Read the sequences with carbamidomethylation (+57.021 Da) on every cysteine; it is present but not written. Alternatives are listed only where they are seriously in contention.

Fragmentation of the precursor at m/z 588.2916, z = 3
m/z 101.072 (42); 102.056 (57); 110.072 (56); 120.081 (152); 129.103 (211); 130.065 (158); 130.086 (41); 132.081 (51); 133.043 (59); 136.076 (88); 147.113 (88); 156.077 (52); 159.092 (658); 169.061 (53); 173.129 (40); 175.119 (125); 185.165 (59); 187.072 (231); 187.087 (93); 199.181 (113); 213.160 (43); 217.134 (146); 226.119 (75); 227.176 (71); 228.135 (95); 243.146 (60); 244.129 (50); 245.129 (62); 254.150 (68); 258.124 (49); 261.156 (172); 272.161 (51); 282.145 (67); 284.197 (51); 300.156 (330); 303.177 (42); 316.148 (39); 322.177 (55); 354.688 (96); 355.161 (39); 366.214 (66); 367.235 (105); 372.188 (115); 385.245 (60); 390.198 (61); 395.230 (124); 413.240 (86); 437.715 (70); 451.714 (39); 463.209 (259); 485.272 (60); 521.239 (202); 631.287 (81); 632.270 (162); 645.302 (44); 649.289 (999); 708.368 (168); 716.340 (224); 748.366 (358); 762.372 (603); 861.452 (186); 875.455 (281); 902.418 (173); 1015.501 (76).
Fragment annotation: y1 = 147.113 | y2 = 261.156 | y3 = 390.198 | y4 = 521.239 | y6 = 748.366 | y7 = 861.452 | b2 = 243.146 | b3 = 372.188 | b4 = 485.272 | b5 = 645.302 | b6 = 716.340 | b7 = 902.418 | b7²⁺ = 451.714 | b8 = 1015.501 | y1-H2O = 129.103 | y1-NH3 = 130.086 | y2-NH3 = 244.129 | y3-NH3²⁺ = 187.087 | y5-H2O = 631.287 | y5-NH3 = 632.270 | y5-H2O²⁺ = 316.148 | b2-NH3 = 226.119 | b3-NH3 = 355.161 | int LV-CO = 185.165 | int LV = 213.160 | int VQ = 228.135 | int AW = 258.124 | imm(Q) = 101.072 | imm(E) = 102.056 | imm(C(cam)) = 133.043 | imm(W) = 159.092
Sequences that fit:
1. NKELCAWLVQMENK [high]
Modified residues: only the fixed ones
Elemental formula: C76H123N21O23S2
Calculated mass: 1761.8542 Da
Intensity explained: 43%
Residues the ladder does not order: N1-K2, V9-Q10
Probably mixed in: EGLLLWCQR, charge 2, m/z 587.81; its peaks: y1 = 175.119 | b2 = 187.072 | b3 = 300.156 | y2 = 303.177 | b4 = 413.240 | y3 = 463.209 | y4 = 649.289 | y5 = 762.372 | y6 = 875.455

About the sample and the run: Source species: Homo sapiens. The protein sample was treated with trypsin for digestion. Fragmentation technique: HCD.